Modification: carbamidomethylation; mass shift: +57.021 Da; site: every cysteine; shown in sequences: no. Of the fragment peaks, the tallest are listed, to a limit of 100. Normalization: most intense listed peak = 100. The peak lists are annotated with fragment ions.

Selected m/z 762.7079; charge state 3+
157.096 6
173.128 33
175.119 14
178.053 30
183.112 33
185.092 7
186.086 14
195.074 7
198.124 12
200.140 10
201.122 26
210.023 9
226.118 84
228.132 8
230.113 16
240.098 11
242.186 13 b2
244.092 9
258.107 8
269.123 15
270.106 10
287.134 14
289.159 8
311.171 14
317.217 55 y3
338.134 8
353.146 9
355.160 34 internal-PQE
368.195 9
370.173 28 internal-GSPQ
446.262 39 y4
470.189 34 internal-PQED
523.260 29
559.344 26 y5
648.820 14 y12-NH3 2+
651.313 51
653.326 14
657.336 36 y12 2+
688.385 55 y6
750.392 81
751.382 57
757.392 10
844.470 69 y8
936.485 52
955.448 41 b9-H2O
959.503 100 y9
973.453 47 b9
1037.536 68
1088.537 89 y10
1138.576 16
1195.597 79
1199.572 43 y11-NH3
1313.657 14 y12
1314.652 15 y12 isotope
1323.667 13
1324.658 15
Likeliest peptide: IKNENTEGSPQEDGVELEGLK (prob. 90%)
Modified residues: none
Error: -0.2 ppm
Explained intensity: 45%
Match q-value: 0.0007
Source protein: DNA topoisomerase 2-alpha (TOP2A, P11388)
Taxon: Homo sapiens
Precursor neutral mass: 2285.102 Da
Order taken from the database: I1-K2, N3-S9, P10-Q11, G14-V15, G19-K21
Probable second peptide in the scan: VTQGTTSVVQSFNR [z=2] - y1 175.119, b2 201.122, y2 289.159, y4 523.260, y6 750.392, y8 936.485, y9 1037.536, y10 1138.576, y11 1195.597, y12 1323.667

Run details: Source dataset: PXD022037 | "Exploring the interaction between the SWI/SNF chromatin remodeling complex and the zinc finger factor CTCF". This sample is of Homo sapiens origin. Cleaved with trypsin. Tandem mass spectra were obtained on Q Exactive HF by means of HCD fragmentation.